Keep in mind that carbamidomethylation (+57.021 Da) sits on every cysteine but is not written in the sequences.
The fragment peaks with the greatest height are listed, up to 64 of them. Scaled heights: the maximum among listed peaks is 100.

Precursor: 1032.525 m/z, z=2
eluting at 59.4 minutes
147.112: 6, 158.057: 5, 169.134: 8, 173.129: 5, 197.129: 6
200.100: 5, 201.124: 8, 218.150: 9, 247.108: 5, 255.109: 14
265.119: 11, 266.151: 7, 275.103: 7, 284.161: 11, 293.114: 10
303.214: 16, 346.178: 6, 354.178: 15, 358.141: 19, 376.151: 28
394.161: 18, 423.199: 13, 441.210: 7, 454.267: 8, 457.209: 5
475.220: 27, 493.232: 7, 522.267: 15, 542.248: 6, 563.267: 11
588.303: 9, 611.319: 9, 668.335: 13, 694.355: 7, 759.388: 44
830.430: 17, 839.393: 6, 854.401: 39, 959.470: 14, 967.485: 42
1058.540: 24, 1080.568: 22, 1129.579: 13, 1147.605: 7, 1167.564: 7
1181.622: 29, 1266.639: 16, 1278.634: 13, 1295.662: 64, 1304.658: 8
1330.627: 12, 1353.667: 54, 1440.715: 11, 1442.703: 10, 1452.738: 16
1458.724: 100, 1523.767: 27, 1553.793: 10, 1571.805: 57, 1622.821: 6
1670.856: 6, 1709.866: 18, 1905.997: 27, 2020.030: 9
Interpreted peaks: 147.112 y_1, 303.214 y_2, 668.335 y_5, 854.401 y_7, 967.485 y_8, 1080.568 y_9, 1181.622 y_10, 1295.662 y_11, 1458.724 y_12, 1571.805 y_13, 293.114 b_2, 394.161 b_3, 493.232 b_4, 959.470 b_16(2+), 1278.634 y_11-NH3, 1440.715 y_12-H2O, 1553.793 y_13-H2O, 275.103 b_2-H2O, 376.151 b_3-H2O, 475.220 b_4-H2O, 588.303 b_5-H2O, 265.119 a_2, 173.129 TV-CO internal, 201.124 TV internal
Peptide: EYTVLYNTILGESYDRK
Confidence in the match: 90%
Mods: none
Molecular formula: C93H142N22O31
Theoretical neutral mass: 2063.0211 Da
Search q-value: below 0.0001
Measured neutral mass: 2063.035 Da
Residues the ladder does not order: E1-Y2, G11-E12, S13-D15

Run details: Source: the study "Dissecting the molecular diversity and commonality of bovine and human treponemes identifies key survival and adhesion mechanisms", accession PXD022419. Sample details: organism: Treponema phagedenis; material: cell pellet. Proteolysis: trypsin. Recorded on Q Exactive.